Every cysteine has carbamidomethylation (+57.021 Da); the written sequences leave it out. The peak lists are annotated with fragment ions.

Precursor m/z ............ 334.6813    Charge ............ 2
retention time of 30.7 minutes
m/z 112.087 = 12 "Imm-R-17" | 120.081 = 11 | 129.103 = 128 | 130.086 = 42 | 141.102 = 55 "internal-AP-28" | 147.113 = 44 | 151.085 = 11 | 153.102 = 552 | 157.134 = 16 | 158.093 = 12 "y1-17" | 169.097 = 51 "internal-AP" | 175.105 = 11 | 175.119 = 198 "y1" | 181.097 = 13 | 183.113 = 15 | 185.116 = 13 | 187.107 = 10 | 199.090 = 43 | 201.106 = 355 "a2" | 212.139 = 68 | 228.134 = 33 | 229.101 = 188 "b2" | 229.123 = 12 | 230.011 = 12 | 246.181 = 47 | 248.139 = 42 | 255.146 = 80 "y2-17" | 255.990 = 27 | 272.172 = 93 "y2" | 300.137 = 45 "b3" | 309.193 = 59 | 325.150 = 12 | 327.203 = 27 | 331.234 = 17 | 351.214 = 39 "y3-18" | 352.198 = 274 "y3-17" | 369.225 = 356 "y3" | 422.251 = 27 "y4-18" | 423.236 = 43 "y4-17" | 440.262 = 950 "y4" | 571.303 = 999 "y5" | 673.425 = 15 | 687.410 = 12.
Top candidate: PMAPPR - 99%
Elemental formula: C29H49N9O7S
Calculated monoisotopic mass: 667.3476 Da
Error: +0.7 ppm
Explained intensity: 74%
Bond coverage: 5 of 5
Organism: Homo sapiens

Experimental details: Source species: Homo sapiens. Fragmentation = HCD.